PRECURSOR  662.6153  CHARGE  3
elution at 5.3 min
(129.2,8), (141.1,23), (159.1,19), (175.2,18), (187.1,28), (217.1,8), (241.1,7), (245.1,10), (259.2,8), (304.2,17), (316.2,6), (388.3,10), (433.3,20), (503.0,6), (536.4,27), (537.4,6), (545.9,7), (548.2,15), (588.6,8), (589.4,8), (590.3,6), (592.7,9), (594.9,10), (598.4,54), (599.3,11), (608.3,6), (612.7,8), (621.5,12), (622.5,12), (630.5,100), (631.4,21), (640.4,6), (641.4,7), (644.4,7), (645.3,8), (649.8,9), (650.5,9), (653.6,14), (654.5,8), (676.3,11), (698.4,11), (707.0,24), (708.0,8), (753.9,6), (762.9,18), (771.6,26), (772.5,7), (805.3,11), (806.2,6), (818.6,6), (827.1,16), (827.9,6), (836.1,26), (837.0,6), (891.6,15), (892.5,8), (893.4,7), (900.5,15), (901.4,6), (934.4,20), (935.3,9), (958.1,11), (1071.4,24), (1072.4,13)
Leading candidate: ADEEENNLHEEKDEER, probability 99%
PTMs: none | Theoretical neutral mass: 1984.8246 Da | Explained intensity: 45% | Backbone bonds with an ion: 15 of 15 | Order taken from the database: none
Peaks accounted for: a2 = 159.1, y1 = 175.2, b2 = 187.1, y3^2 = 217.1, y2 = 304.2, b3 = 316.2, y3 = 433.3, y8^2 = 536.4, y4 = 548.2, y9^2 = 592.7, y10^2 = 649.8, y5 = 676.3, y11^2 = 707.0, y12^2 = 771.6, y6 = 805.3, y6 iso1 = 806.2, y13-H2O^2 = 827.1, y13^2 = 836.1, y14-H2O^2 = 891.6, y14^2 = 900.5, y7 = 934.4, y7 iso1 = 935.3, y15^2 = 958.1, y8 = 1071.4, y8 iso1 = 1072.4

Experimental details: Sample organism: Escherichia coli. The sample: material: cell pellet; medium: Mueller-Hinton II broth; time: overnight culture. The proteins were cleaved with trypsin. Spectra from Orbitrap Fusion Lumos, fragmentation method HCD. MS2 resolution: low (0.5 m/z tolerance).